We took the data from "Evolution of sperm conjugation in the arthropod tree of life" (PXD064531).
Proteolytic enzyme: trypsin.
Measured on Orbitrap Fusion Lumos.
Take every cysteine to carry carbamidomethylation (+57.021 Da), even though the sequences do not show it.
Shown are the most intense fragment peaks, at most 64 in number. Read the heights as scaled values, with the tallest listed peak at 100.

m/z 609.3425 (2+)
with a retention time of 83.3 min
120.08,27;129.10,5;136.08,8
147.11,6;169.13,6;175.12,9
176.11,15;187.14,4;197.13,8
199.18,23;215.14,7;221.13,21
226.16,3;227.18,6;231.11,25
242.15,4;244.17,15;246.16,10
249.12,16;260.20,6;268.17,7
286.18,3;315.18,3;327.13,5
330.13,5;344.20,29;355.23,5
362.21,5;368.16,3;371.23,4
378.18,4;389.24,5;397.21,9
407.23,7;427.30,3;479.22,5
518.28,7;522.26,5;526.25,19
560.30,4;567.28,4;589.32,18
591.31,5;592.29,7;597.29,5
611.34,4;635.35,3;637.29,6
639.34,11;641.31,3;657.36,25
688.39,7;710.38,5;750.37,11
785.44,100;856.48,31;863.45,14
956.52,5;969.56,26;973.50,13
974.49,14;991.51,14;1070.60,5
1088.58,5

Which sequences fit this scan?
1. FTLAPVAEELK	99%

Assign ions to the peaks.
120.08 is imm. F, 129.10 is y1-H2O+, 147.11 is y1+, 169.13 is internal-PV-CO, 187.14 is internal-TL-CO, 197.13 is internal-PV, 215.14 is internal-TL, 221.13 is a2+, 231.11 is b2-H2O+, 249.12 is b2+, 260.20 is y2+, 268.17 is internal-APV, 286.18 is internal-TLA, 330.13 is internal-AEE, 344.20 is b3-H2O+, 362.21 is b3+, 371.23 is y3-H2O+, 389.24 is y3+, 397.21 is internal-PVAE, 518.28 is y4+, 526.25 is internal-PVAEE, 589.32 is y5+, 639.34 is internal-PVAEEL, 688.39 is y6+, 785.44 is y7+, 856.48 is y8+, 969.56 is y9+